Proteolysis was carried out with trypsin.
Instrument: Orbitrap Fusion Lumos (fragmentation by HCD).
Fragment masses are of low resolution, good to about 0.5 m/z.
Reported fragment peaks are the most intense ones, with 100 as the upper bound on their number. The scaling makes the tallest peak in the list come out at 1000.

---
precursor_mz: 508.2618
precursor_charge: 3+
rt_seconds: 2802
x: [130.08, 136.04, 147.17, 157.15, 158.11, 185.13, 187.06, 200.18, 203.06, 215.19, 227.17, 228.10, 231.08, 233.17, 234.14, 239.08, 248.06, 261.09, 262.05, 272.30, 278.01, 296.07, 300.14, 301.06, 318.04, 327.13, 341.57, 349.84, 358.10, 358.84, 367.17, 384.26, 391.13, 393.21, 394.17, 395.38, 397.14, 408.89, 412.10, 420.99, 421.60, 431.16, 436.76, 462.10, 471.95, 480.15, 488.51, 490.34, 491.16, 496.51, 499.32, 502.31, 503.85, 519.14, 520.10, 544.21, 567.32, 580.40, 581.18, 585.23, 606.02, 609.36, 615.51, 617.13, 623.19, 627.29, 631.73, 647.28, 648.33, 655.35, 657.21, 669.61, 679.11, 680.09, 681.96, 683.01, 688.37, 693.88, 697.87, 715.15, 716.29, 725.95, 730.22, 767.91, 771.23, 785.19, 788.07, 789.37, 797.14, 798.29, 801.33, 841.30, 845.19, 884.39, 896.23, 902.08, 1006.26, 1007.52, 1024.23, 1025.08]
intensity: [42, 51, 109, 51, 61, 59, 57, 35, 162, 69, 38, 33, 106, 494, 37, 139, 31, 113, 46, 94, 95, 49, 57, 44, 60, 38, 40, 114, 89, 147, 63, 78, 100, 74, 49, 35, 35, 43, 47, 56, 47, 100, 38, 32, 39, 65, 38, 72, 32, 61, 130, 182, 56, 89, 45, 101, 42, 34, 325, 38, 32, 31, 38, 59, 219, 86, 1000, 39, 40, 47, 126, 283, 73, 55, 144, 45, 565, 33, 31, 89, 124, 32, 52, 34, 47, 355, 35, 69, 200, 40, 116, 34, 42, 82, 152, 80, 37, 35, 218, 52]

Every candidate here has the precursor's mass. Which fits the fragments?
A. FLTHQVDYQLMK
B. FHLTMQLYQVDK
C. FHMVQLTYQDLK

The answer is FLTHQVDYQLMK, option A.

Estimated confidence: 99%
Ion assignments: 147.17 = y1+, 278.01 = y2+, 391.13 = y3+, 519.14 = y4+, 797.14 = y6+, 896.23 = y7+, 1024.23 = y8+, 581.18 = y9++, 631.73 = y10++, 688.37 = y11++, 261.09 = b2+, 499.32 = b4+, 627.29 = b5+, 841.30 = b7+, 233.17 = a2+, 136.04 = immonium Y, 798.29 = y6+ isotope, 1025.08 = y8+ isotope